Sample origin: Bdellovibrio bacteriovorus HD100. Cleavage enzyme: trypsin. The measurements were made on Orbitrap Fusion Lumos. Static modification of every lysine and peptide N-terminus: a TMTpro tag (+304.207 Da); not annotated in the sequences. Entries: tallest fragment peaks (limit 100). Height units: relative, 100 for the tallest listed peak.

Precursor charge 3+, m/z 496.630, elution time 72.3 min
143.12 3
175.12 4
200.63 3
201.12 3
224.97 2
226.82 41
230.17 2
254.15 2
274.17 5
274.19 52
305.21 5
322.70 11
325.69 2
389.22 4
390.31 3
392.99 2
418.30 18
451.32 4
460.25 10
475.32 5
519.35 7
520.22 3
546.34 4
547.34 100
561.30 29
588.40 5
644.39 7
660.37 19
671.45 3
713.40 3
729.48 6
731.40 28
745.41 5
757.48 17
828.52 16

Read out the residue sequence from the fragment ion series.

Precursor at m/z 496.630 and 3+, hence neutral mass 1486.868 Da.

y ladder from the C-terminus, baseline water + proton = 19.018:
y1 175.12: +156.10 = R
y2 274.19: +99.07 = V
y3 389.22: +115.03 = D
y4 460.25: +71.03 = A
y5 561.30: +101.05 = T
y6 660.37: +99.07 = V
y7 731.40: +71.03 = A
The last y ion falls 756.48 short of MH+, which corresponds to residues left unassigned

Beginning at a proton (1.007), read the b ions from the N-terminus:
b1 418.30: +417.29 = L/I with the terminal +304.21
b2 547.34: +129.04 = E
b3 644.39: +97.05 = P
b4 757.48: +113.09 = L/I
b5 828.52: +71.04 = A

So the match is LEPLAVTADVR, and its mass works out to 1486.868 Da. Note that the steps do not separate L from I.

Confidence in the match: high, 99%
Annotation: 175.12 y1, 201.12 int VT, 274.19 y2, 305.21 tag ion, 389.22 y3, 390.31 a1, 418.30 b1, 460.25 y4, 519.35 a2, 547.34 b2, 561.30 y5, 644.39 b3, 660.37 y6, 713.40 y7-H2O, 729.48 a4, 731.40 y7, 757.48 b4, 828.52 b5